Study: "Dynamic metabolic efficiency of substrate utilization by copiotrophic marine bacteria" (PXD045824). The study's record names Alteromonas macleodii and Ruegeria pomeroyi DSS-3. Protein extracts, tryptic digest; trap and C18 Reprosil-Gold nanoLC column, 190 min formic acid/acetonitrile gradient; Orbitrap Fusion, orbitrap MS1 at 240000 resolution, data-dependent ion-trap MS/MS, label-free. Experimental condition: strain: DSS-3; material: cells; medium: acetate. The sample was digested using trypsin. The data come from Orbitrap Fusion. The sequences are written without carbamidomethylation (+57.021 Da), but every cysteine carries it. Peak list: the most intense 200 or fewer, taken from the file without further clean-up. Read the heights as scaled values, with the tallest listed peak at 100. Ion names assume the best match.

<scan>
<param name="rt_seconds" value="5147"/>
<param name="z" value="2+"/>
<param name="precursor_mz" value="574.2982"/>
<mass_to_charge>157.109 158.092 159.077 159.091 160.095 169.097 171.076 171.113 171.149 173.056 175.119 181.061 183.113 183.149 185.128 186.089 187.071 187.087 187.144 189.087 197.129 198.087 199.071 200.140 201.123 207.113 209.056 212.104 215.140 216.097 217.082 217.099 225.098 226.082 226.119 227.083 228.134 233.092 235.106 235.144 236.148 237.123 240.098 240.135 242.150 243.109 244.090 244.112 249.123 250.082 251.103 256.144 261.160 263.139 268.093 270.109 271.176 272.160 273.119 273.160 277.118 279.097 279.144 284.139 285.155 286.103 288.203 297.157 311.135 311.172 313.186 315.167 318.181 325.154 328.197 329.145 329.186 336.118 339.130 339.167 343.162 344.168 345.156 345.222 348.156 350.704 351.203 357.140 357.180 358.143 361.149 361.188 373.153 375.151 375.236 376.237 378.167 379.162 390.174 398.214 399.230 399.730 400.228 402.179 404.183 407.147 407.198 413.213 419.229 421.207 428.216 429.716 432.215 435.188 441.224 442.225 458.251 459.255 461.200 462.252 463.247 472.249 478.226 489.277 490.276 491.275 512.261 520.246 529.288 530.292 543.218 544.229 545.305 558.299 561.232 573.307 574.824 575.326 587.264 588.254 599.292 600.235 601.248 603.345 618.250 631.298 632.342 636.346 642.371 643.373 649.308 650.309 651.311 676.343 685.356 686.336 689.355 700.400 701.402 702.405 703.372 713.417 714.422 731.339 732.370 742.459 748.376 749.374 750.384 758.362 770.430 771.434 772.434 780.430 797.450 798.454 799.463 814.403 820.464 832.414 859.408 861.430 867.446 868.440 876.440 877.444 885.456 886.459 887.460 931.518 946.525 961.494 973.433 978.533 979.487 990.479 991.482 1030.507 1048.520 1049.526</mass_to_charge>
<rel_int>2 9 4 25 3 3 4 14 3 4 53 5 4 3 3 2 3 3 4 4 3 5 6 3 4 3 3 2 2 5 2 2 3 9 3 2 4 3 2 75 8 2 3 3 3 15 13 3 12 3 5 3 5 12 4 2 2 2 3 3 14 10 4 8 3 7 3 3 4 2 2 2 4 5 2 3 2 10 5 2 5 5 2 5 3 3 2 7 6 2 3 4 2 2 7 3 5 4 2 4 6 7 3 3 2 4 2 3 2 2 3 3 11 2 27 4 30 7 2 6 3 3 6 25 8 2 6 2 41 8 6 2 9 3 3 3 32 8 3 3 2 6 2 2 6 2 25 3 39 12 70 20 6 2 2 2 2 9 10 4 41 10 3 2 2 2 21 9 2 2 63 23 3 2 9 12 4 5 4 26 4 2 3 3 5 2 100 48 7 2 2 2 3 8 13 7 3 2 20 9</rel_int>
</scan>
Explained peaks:
mz,ion
885.456,y8
235.144,a2
770.430,y7
175.119,y1
886.459,y8 13C
529.288,y4
642.371,y5
458.251,y3
441.224,y3-NH3
159.091,imm(W)
771.434,y7 13C
1048.520,y9
643.373,y5 13C
263.139,b2
279.097,int YD
336.118,int YDG
1049.526,y9 13C
158.092,y1-NH3
236.148,a2 13C
284.139,int PW
530.292,y4 13C
887.460,y8 13C2
459.255,y3 13C
512.261,y4-NH3
344.168,y2-NH3
378.167,b3
251.103,int YD-CO
173.056,int DG
442.225,y3-NH3 13C
242.150,int GAL
185.128,int AL
867.446,y8-H2O
169.097,int AP
256.144,int PW-CO
160.095,imm(W) 13C
772.434,y7 13C2
1030.507,y9-H2O
157.109,y1-H2O
435.188,b4
313.186,int GALA
Putative IDs:
#1 VYDGALAPWR - 0.99
Modifications: none
Error: -0.3 ppm
Share of listed intensity explained: 44%
Cleavages seen: 8 of 9
Protein match: UvrABC system protein A (uvrA, Q5LRB1)
Taxon: Ruegeria pomeroyi
Probable co-eluting peptide: ESSAWGINQVCGSGLR/3 at m/z 574.27, with b2 217.082, y2 288.203, y3 345.222, b4 375.151, y5 489.277, b5 561.232, b6 618.250, y6 649.308, b7 731.339, y7 748.376, y8 876.440, b9 973.433, y9 990.479